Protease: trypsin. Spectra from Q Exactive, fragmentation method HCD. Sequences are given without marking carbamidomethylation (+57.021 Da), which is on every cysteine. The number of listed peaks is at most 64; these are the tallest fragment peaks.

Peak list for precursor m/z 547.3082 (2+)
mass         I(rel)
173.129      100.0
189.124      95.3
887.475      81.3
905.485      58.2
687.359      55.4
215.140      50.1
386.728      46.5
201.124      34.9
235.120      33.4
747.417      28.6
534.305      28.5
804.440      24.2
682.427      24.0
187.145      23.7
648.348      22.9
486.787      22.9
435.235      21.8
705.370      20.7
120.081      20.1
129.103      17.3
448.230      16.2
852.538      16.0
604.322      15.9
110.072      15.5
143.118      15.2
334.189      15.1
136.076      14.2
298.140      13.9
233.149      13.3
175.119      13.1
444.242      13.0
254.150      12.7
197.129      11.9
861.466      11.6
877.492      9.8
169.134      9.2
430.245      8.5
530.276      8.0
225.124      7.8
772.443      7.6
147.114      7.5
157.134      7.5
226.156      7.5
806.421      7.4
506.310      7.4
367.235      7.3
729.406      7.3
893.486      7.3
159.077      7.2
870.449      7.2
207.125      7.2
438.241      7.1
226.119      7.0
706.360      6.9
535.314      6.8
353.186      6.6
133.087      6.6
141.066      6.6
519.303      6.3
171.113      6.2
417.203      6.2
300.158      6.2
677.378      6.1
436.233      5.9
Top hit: SLPHVNVGTIG
Est. probability: 0.99
Elemental formula: C48H80N14O15; Monoisotopic mass: 1092.5928 Da; Explained intensity: 62%; Neutral mass: 1092.602 Da; Specificity: one end was not made by the enzyme; Order not fixed by the main ion series: S1-L2, P3-H4, I10-G11
Assignments:
173.129	a2
189.124	y2
887.475	b9-18
905.485	b9
215.140	internal TI
201.124	b2
235.120	internal PH
747.417	b7
534.305	b5
804.440	b8
187.145	internal TI-28
648.348	b6
435.235	b4
448.230	internal PHVN
604.322	internal PHVNVG
110.072	imm. H
334.189	internal PHV
444.242	b9-18^2
197.129	internal TI-18
877.492	a9
506.310	a5
729.406	b7-18
893.486	y9
159.077	internal GT
207.125	internal PH-28
438.241	y9-18^2
141.066	internal GT-18
171.113	y2-18